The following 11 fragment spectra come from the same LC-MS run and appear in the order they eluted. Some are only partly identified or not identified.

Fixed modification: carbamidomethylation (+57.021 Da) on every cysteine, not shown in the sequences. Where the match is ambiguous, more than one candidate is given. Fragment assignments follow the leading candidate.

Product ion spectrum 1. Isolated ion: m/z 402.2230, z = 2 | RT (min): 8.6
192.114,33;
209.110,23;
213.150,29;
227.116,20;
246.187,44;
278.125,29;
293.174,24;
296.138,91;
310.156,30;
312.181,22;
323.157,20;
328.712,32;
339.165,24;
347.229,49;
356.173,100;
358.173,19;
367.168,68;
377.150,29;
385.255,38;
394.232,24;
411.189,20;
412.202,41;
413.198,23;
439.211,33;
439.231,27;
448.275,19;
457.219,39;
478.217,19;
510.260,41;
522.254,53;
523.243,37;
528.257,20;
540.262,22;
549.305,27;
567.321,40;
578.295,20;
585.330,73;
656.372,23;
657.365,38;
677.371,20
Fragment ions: 347.229 [y3 +SLK], 448.275 [y4 +T], 585.330 [y5 +H], 293.174 [y5++], 656.372 [y6 +A], 356.173 [b3 +FAH], 457.219 [b4 +T], 567.321 [y5-H2O], 439.211 [b4-H2O], 439.231 [HTSL internal]
What it could be: {"FAHTSLK": "60%"}

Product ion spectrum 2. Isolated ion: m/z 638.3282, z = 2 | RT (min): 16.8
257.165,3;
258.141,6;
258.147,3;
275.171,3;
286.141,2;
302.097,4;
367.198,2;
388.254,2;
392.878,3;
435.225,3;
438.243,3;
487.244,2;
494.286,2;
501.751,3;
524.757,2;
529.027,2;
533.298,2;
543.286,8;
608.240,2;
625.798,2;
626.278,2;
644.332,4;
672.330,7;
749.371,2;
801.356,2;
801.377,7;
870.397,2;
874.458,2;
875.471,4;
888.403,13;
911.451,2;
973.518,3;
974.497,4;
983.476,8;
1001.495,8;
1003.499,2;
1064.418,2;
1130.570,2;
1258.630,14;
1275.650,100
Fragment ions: 275.171 [y2 +QK], 388.254 [y3 +I], 367.198 [y6++ +ESE], 543.286 [b5], 672.330 [b6 +E], 888.403 [b8 +SE], 1001.495 [b9 +I], 257.165 [y2-H2O], 258.147 [y2-NH3], 870.397 [b8-H2O], 983.476 [b9-H2O], 644.332 [a6], 1275.650 [prec]
What it could be: {"DTNLVESEIQK": "40%"}

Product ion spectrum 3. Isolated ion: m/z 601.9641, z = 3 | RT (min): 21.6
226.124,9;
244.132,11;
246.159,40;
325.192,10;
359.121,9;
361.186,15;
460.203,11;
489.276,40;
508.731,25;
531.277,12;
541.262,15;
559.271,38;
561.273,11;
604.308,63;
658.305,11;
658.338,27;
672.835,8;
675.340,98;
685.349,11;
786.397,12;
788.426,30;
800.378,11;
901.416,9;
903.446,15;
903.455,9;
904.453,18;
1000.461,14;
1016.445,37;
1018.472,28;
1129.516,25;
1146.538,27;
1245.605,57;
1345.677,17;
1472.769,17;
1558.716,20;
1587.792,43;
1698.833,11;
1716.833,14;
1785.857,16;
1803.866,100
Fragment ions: 246.159 [y2 +AR], 361.186 [y3 +D], 489.276 [y4 +K], 604.308 [y5 +D], 675.340 [y6 +A], 788.426 [y7 +L], 903.455 [y8 +D], 1018.472 [y9 +D], 1472.769 [y13], 1587.792 [y14 +D], 1716.833 [y15 +E], 658.305 [b6], 786.397 [b7 +K], 901.416 [b8 +D], 1016.445 [b9 +D], 508.731 [b9++], 1129.516 [b10 +L], 1558.716 [b14], 1000.461 [y9-H2O], 1698.833 [y15-H2O], 1803.866 [prec], 359.121 [EDN internal]
What it could be: {"SEDNIVKDDLADKDAR": "99%"}
Modifications: none | Chemical formula: C73H122N22O31 | Theoretical neutral mass: 1802.8646 Da | Backbone bonds with an ion: 12 of 15

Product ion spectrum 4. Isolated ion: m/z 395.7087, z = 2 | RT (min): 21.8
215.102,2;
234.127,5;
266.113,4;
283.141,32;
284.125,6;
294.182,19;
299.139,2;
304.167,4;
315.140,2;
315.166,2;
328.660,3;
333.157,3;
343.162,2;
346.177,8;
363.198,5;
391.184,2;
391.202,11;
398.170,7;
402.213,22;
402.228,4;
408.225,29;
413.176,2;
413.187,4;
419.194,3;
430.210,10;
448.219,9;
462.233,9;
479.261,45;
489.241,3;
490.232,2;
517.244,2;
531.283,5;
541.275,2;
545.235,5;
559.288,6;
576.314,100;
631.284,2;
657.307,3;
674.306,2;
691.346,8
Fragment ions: 294.182 [y2 +FK], 408.225 [y3 +N], 479.261 [y4 +A], 576.314 [y5 +P], 691.346 [y6 +D], 346.177 [y6++], 215.102 [b2 +VD], 391.202 [y3-NH3], 462.233 [y4-NH3], 559.288 [y5-NH3], 674.306 [y6-NH3], 283.141 [PAN internal], 284.125 [DPA internal], 333.157 [ANF internal], 398.170 [DPAN internal], 430.210 [PANF internal]
What it could be: {"VDPANFK": "85%"}
Modifications: none | Chemical formula: C36H55N9O11 | Theoretical neutral mass: 789.4021 Da | Backbone bonds with an ion: 5 of 6

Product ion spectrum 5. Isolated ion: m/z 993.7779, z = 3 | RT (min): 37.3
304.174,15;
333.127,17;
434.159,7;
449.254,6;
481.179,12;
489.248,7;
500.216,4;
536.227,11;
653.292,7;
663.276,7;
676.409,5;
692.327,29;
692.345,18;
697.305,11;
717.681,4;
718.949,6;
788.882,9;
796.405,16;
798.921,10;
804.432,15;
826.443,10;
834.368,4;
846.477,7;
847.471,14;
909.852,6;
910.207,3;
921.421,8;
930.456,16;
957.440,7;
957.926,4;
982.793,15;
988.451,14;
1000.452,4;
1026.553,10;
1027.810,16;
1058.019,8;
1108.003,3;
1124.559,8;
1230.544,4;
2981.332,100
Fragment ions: no assignments
What it could be: no peptide assigned

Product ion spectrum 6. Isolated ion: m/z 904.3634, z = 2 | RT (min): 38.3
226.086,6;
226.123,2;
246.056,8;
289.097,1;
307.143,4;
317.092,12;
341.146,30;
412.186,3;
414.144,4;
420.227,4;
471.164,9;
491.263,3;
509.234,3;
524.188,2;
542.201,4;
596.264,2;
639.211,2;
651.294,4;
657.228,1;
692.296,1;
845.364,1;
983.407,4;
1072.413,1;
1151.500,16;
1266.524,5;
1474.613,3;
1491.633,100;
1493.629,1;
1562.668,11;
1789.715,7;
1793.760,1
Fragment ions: no assignments
What it could be: no confident match

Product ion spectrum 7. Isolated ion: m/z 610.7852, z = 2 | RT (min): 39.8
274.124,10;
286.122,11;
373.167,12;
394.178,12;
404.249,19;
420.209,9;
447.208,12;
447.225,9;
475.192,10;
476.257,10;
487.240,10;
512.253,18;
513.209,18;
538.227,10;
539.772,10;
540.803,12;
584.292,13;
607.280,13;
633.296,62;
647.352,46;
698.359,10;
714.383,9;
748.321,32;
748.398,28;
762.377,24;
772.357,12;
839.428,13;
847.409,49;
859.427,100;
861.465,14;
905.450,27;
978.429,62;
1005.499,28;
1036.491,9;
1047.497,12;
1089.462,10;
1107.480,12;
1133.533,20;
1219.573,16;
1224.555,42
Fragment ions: 447.225 [y4], 633.296 [y5 +W], 748.321 [y6 +D], 847.409 [y7 +V], 978.429 [y8 +M], 1107.480 [y9 +E], 1089.462 [y9-H2O]
What it could be: {"IEMVDWEGNK": "95%"}
Modifications: none | Chemical formula: C53H81N13O18S | Theoretical neutral mass: 1219.5543 Da | Backbone bonds with an ion: 6 of 9

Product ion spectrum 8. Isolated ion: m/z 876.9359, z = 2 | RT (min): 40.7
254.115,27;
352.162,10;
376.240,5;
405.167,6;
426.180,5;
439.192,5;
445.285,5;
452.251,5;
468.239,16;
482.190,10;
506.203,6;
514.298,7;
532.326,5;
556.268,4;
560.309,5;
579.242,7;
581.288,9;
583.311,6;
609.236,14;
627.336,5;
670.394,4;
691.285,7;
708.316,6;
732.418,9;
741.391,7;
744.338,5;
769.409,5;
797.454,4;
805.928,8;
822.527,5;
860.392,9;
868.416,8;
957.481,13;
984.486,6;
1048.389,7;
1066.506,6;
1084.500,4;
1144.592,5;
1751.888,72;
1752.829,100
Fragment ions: no assignments
What it could be: none found

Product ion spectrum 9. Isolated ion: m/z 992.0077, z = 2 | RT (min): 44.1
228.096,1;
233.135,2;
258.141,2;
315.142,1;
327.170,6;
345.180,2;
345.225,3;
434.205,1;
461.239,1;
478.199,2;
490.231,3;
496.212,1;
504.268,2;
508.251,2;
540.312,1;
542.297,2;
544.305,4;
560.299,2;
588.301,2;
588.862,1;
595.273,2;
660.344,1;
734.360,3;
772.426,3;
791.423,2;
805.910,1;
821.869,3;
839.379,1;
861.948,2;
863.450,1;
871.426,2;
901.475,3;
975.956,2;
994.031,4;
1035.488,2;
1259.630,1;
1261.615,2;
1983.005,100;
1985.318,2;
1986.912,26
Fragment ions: 345.225 [y3 +VAR], 772.426 [y7], 901.475 [y8 +E], 588.301 [y10++ +HH], 861.948 [y15++], 461.239 [b4], 560.299 [b5 +V], 542.297 [b5-H2O], 1983.005 [prec]
What it could be: {"YPLSVFTHHELDAQVAR": "90%"}
Modifications: none | Chemical formula: C90H135N25O26 | Theoretical neutral mass: 1982.0010 Da | Backbone bonds with an ion: 7 of 16

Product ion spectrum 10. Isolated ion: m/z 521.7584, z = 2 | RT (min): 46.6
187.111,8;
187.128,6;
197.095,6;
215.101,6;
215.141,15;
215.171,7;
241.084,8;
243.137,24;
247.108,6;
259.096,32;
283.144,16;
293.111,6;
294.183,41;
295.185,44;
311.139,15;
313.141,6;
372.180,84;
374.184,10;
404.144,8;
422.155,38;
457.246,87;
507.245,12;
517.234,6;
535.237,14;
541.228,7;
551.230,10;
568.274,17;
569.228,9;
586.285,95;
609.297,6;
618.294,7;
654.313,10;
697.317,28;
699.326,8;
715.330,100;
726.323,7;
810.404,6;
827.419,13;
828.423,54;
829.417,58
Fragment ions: 294.183 [y2 +FK], 457.246 [y3 +Y], 586.285 [y4 +E], 715.330 [y5 +E], 828.423 [y6 +I], 215.101 [b2 +DV], 568.274 [y4-H2O], 697.317 [y5-H2O], 810.404 [y6-H2O], 197.095 [b2-H2O], 187.111 [a2], 215.141 [IE-CO internal], 243.137 [IE internal], 283.144 [YF-CO internal], 293.111 [EY internal], 311.139 [YF internal], 372.180 [IEE internal], 404.144 [EEY-H2O internal], 422.155 [EEY internal], 535.237 [IEEY internal], 569.228 [EEYF internal]
What it could be: {"DVIEEYFK": "90%"}
Modifications: none | Chemical formula: C49H71N9O16 | Theoretical neutral mass: 1041.5019 Da | Backbone bonds with an ion: 5 of 7

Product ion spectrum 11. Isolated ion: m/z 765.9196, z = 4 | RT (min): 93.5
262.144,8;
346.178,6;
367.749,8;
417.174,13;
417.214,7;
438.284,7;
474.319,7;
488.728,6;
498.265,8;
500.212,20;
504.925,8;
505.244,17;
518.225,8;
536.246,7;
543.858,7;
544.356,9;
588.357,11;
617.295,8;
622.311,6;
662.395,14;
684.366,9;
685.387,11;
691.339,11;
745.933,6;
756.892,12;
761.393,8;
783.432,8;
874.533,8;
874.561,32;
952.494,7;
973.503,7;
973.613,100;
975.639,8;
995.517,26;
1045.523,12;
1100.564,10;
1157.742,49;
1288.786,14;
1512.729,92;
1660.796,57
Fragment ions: no assignments
What it could be: no confident match

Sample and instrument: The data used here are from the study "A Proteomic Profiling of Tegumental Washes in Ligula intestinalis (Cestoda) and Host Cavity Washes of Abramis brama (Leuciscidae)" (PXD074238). Sample details: extract: PBS wash with protease inhibitors. Digestion protease: trypsin. Acquisition instrument: timsTOF Pro.